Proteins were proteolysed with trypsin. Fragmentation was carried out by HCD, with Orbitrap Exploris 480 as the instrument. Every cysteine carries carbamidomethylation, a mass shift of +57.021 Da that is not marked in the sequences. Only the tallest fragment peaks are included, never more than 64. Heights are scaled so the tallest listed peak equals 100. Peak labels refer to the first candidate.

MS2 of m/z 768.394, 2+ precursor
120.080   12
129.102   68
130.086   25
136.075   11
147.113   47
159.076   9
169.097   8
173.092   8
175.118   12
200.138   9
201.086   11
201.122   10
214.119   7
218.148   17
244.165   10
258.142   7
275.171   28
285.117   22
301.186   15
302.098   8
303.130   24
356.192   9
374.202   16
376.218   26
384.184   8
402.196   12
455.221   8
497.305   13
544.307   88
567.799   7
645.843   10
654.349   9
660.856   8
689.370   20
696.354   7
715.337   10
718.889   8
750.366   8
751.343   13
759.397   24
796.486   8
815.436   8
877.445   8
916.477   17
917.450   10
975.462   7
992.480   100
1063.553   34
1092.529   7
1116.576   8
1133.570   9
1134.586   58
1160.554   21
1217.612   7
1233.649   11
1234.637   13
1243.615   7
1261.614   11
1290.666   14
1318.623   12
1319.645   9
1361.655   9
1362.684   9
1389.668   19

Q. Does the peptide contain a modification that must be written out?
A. No reportable modification.

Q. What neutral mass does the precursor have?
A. From (m/z − 1.00728) × 2 we get 1534.773 Da.

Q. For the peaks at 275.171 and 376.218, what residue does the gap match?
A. The two peaks differ by 101.047; this matches threonine (T), residue mass 101.048.

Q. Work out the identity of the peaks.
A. 120.080 imm(F) | 129.102 y1-H2O | 130.086 y1-NH3 | 147.113 y1 | 159.076 internal-GT | 169.097 internal-PA | 173.092 internal-AT | 200.138 y2-H2O | 201.122 y2-NH3 | 218.148 y2 | 258.142 y3-NH3 | 275.171 y3 | 285.117 b4-H2O | 303.130 b4 | 374.202 a5 | 376.218 y4 | 384.184 b5-H2O | 402.196 b5 | 455.221 b6-H2O | 544.307 y6 | 567.799 y11^2 | 645.843 y13^2 | 696.354 y14^2 | 759.397 parent-H2O^2 | 815.436 y8 | 877.445 b9 | 916.477 y9 | 975.462 b10-NH3 | 992.480 b10 | 1063.553 y10 | 1116.576 y11-H2O | 1134.586 y11 | 1160.554 b12 | 1233.649 y12 | 1243.615 b13-H2O | 1261.614 b13 | 1290.666 y13 | 1318.623 b14 | 1389.668 b15

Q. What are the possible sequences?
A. SGTGVAFTRDPATGAK [99%]